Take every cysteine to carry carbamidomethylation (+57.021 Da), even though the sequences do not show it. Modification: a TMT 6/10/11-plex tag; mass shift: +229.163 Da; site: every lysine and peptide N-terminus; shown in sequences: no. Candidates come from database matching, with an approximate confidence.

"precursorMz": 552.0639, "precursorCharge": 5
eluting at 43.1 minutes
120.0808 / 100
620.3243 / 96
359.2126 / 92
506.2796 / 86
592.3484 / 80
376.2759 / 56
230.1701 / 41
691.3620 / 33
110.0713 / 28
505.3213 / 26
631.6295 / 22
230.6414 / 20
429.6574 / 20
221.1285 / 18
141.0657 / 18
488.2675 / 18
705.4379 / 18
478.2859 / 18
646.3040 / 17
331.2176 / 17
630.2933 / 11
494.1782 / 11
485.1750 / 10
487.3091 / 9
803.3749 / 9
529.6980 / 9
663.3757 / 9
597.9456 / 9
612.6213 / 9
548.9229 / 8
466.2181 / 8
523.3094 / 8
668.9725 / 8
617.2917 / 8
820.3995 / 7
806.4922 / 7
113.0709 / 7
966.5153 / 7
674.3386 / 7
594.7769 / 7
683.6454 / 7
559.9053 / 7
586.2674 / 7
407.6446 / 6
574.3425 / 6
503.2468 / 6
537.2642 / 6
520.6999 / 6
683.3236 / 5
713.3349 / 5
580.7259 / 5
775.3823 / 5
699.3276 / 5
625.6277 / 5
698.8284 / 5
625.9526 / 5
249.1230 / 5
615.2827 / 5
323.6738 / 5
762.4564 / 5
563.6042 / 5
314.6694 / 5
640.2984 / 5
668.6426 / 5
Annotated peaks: imm(F) 120.0808, b3 620.3243, b1 359.2126, b2 506.2796, y3 592.3484, y1 376.2759, cleaved tag 230.1701, b4 691.3620, imm(H) 110.0713, y2 505.3213, internal TF-CO 221.1285, b2-H2O 488.2675, y4 705.4379, a2 478.2859, y14³⁺ 646.3040, a1 331.2176, y2-H2O 487.3091, b5-NH3 803.3749, y13³⁺ 612.6213, b5 820.3995, y5 806.4922, y6 966.5153, b4-NH3 674.3386, y3-H2O 574.3425, internal TF 249.1230, y12³⁺ 563.6042
Rank 1: EFNAETFTFHADICTLSEK, carrying a calcium ion in place of two protons (+37.947 Da) at an undetermined site (very likely, 90%)
Protein match: Albumin (ALB, P02768)
Observed mass: 2755.283 Da

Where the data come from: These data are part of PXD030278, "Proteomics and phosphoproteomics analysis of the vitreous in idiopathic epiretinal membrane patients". Derived from Homo sapiens. Experimental condition: material: vitreous humor. Enzyme: trypsin. Instrument: Orbitrap Exploris 480, HCD.